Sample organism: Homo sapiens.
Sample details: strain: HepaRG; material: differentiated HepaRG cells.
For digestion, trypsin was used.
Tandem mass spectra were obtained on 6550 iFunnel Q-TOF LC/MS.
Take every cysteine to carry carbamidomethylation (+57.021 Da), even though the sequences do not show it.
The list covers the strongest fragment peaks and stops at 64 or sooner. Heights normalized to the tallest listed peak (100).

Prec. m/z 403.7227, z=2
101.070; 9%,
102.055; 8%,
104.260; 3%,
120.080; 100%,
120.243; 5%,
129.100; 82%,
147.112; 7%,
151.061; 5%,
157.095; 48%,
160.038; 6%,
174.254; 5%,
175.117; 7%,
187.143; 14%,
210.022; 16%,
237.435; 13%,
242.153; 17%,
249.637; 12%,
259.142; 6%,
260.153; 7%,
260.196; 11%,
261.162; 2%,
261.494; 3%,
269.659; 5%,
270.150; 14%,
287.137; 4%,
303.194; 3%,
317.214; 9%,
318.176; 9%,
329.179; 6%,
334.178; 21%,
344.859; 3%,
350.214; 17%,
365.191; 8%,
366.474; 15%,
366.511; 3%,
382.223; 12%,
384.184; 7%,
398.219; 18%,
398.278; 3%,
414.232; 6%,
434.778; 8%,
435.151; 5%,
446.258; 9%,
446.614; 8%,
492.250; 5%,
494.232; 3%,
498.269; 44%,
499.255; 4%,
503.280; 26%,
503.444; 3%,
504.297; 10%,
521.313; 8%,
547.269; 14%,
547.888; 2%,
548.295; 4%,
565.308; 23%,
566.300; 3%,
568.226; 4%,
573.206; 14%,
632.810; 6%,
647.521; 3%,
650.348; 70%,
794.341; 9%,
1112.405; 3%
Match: [+43.0058]-IFGGEIK - high
Modifications: carbamylation on the N-terminus
Chemical formula: C37H59N9O11
Calculated mass: 805.4334 Da
Error: -3.2 ppm
Bond coverage: 5 of 6
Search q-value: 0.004
From protein: Protein disulfide-isomerase (P4HB, P07237)
Organism: Homo sapiens
Order taken from the database: G4-E5
Identified fragments: 102.055 = Imm-E, 120.080 = Imm-F, 129.100 = a1, 147.112 = y1, 157.095 = b1, 260.196 = y2, 446.258 = y4, 503.280 = y5, 650.348 = y6